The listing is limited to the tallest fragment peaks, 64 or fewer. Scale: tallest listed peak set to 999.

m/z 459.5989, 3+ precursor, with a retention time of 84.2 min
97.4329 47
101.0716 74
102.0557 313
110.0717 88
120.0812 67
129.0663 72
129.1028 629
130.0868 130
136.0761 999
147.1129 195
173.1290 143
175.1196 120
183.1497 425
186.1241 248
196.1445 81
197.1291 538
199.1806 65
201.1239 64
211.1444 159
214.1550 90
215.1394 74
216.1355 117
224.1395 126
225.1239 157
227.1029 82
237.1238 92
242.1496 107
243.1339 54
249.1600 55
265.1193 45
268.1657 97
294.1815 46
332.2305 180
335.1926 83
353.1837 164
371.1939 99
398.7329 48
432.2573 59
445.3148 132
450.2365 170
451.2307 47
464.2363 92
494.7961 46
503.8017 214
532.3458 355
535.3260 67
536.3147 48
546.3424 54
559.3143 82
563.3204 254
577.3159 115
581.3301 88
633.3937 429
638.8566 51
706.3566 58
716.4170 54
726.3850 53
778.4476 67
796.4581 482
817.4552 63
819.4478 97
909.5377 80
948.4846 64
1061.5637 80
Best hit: QLEPIYTSLGKK
ID confidence: very strong
Other possibilities: nothing close
PTMs: none | Calculated monoisotopic mass: 1375.7711 Da | Precursor mass error: +2.7 ppm | Explained intensity: 75% | Bonds covered: 9 of 11 | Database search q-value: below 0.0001 | Protein: Protein disulfide-isomerase A4 (Pdia4, P08003) | Position in protein: 553-564 | Taxon: Mus musculus | Neutral mass: 1375.775 Da
Assignments:
- 147.1129: y1
- 332.2305: y3
- 445.3148: y4
- 532.3458: y5
- 633.3937: y6
- 796.4581: y7
- 398.7329: y7^2
- 909.5377: y8
- 503.8017: y9^2
- 242.1496: b2
- 371.1939: b3
- 581.3301: b5
- 129.1028: y1-H2O
- 130.0868: y1-NH3
- 778.4476: y7-H2O
- 494.7961: y9-H2O^2
- 559.3143: y10-H2O^2
- 224.1395: b2-H2O
- 225.1239: b2-NH3
- 353.1837: b3-H2O
- 450.2365: b4-H2O
- 563.3204: b5-H2O
- 726.3850: b6-H2O
- 101.0716: a1
- 214.1550: a2
- 173.1290: internal SL-CO
- 183.1497: internal PI-CO
- 186.1241: internal GK
- 201.1239: internal SL
- 211.1444: internal PI
- 215.1394: internal LE-CO
- 227.1029: internal EP
- 237.1238: internal YT-CO
- 243.1339: internal LE
- 265.1193: internal YT
- 102.0557: imm E
- 136.0761: imm Y

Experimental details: The sample was prepared from Mus musculus. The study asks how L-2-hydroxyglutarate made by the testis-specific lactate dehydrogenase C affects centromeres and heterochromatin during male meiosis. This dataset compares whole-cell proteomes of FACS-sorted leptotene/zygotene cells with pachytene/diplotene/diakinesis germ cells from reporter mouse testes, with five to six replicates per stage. The enzyme used for digestion was trypsin. Instrument and fragmentation method: Q Exactive Plus, HCD.